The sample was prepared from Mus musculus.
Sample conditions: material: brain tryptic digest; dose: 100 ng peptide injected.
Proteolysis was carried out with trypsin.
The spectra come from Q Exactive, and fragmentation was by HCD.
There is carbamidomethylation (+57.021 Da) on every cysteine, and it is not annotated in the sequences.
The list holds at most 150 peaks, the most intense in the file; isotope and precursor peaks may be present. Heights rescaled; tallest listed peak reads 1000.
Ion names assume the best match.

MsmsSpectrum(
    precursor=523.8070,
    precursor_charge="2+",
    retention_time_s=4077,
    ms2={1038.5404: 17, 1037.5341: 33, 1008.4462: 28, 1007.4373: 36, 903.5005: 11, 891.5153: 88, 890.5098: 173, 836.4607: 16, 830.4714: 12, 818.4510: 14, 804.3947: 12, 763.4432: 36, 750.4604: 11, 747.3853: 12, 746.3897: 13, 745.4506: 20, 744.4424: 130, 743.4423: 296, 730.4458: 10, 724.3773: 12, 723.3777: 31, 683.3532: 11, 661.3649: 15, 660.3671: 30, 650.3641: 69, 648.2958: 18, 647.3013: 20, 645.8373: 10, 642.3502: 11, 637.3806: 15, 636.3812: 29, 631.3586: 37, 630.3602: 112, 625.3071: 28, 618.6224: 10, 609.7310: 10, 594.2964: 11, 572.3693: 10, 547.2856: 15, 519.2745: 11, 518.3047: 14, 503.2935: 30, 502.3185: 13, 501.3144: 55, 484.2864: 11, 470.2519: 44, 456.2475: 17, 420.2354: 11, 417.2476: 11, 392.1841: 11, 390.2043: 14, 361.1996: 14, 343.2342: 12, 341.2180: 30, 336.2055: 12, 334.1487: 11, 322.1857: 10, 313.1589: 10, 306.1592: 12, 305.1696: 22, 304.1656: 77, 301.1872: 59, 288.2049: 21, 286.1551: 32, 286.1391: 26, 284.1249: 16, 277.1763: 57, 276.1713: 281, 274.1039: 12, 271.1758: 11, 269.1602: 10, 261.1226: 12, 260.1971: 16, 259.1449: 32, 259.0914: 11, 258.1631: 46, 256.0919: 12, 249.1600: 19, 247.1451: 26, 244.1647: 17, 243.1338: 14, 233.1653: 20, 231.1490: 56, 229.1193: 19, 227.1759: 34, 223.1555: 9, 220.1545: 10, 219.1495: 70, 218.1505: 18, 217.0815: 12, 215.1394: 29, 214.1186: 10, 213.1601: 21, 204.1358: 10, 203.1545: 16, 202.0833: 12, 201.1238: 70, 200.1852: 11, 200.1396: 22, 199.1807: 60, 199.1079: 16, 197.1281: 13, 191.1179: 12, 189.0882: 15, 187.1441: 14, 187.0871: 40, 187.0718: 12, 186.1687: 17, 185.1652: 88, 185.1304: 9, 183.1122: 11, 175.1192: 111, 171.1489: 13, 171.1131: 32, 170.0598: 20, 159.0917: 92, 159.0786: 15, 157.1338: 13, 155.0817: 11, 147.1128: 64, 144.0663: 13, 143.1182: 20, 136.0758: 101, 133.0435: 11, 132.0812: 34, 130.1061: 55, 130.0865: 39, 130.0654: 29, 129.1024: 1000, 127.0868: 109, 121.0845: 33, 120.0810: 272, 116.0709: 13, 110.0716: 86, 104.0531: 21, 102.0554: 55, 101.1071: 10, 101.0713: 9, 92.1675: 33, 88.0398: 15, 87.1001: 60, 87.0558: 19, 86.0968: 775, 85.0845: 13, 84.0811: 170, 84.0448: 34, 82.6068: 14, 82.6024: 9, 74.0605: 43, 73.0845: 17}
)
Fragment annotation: 86.0968 (imm. L/I), 743.4423 (b6+), 276.1713 (b2+), 120.0810 (imm. F), 84.0811 (imm. K-NH3), 744.4424 (b6+ isotope), 630.3602 (b5+), 175.1192 (y1+), 304.1656 (y2+), 87.1001 (imm. L/I isotope), 277.1763 (b2+ isotope), 102.0554 (imm. E), 501.3144 (b4+), 258.1631 (b2-H2O+), 631.3586 (b5+ isotope), 84.0448 (imm. E-H2O), 121.0845 (imm. F isotope), 259.1449 (b2-NH3+), 286.1551 (y2-H2O+), 305.1696 (y2+ isotope), 745.4506 (b6+ 2nd isotope), 85.0845 (imm. K-NH3 isotope), 502.3185 (b4+ isotope), 484.2864 (b4-NH3+), 417.2476 (y3+), 101.1071 (imm. K)
Peptide candidates:
* FKKPELER | fairly confident
Formula: C48H79N13O13
Calculated mass: 1045.5920 Da
Bonds covered: 5 of 7
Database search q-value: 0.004
Protein match: Large neutral amino acids transporter small subunit 1 (Slc7a5, Q9Z127)
Residues: 425-432
Protein's organism: Mus musculus
Order not shown by the fragments: F1-K2, K3-P4